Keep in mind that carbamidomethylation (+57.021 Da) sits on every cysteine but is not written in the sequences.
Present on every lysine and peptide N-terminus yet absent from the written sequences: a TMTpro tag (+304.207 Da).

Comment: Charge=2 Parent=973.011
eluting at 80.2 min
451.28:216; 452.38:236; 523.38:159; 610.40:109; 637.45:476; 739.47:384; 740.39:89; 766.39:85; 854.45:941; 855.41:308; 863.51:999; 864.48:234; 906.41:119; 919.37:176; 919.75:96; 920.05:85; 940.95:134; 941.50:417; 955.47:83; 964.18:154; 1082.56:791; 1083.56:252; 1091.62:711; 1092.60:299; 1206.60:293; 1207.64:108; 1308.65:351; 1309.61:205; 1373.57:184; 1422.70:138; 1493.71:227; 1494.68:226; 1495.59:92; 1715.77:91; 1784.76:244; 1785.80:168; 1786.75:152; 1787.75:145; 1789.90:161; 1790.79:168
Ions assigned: 451.28 (y1), 637.45 (y2), 766.39 (y3), 863.51 (y4), 1091.62 (y6), 1206.60 (y7), 1422.70 (y9), 1493.71 (y10), 452.38 (b1), 523.38 (b2), 610.40 (b3), 739.47 (b4), 854.45 (b5), 1082.56 (b7), 1308.65 (b9), 941.50 (a6), 964.18 (p-H2O^2+), 740.39 (b4 13C), 855.41 (b5 13C), 864.48 (y4 13C), 1083.56 (b7 13C), 1092.60 (y6 13C), 1207.64 (y7 13C), 1309.61 (b9 13C)
Possible identities: {"FASEN(deam)DLPEWK": 0.99}
Modified residues: deamidation on N5; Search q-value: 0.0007; From protein: Ran-specific GTPase-activating protein (RANBP1, P43487); Protein positions: 58-68; Organism: Homo sapiens

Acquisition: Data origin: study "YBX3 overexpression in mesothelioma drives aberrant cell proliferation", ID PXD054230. Organism of origin: Homo sapiens. Experimental condition: material: cultured cells; mixed conditions: mesothelioma patient-derived cell lines 7T, 8T, 13T and healthy primary control cells. Digestion: trypsin. Acquisition details: instrument Orbitrap Fusion Lumos, fragmentation CID. Expect fragment mass errors of up to 0.5 m/z.